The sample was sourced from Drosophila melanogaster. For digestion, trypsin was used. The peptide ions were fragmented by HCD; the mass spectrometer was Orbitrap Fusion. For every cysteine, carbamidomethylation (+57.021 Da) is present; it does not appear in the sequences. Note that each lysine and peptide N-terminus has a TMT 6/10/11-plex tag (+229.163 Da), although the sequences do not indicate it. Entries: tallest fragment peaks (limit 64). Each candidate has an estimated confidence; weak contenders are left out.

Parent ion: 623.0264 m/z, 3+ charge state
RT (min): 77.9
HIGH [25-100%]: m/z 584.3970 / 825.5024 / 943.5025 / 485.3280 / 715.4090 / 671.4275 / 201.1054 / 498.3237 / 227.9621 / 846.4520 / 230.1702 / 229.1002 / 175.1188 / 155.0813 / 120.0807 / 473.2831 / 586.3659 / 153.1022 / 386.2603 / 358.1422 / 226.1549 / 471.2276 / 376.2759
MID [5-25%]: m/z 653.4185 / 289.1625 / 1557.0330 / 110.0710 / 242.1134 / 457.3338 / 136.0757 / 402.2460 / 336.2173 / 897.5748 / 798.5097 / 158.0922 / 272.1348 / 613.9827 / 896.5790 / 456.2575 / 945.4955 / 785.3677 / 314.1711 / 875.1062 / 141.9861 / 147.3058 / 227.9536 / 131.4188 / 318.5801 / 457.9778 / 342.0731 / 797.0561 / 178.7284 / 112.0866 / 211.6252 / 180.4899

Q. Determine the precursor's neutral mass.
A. 1866.057 Da; that is (m/z − 1.00728) times 3.

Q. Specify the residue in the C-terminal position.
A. That is arginine (R).

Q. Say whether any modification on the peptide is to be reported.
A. No modification to report.

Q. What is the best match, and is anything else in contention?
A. VGVVSPGVPMEIALNR, 99%

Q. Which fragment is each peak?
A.
* 112.0866 = imm. R-NH3
* 155.0813 = int PG
* 158.0922 = y1-NH3
* 175.1188 = y1
* 201.1054 = int PM-CO
* 229.1002 = int PM
* 230.1702 = intact tag
* 242.1134 = int SPG
* 272.1348 = y2-NH3
* 289.1625 = y2
* 314.1711 = int EIA
* 358.1422 = int PME
* 386.2603 = b2
* 402.2460 = y3
* 456.2575 = y4-NH3
* 457.3338 = a3
* 471.2276 = int PMEI
* 473.2831 = y4
* 485.3280 = b3
* 584.3970 = b4
* 586.3659 = y5
* 653.4185 = b5-H2O
* 671.4275 = b5
* 715.4090 = y6
* 825.5024 = b7
* 846.4520 = y7
* 943.5025 = y8

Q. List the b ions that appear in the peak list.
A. b2, b3, b4, b5 and b7.

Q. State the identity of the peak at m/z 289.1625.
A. mz=289.1625; ion=y2; description=the last 2 residues (NR), charge 1+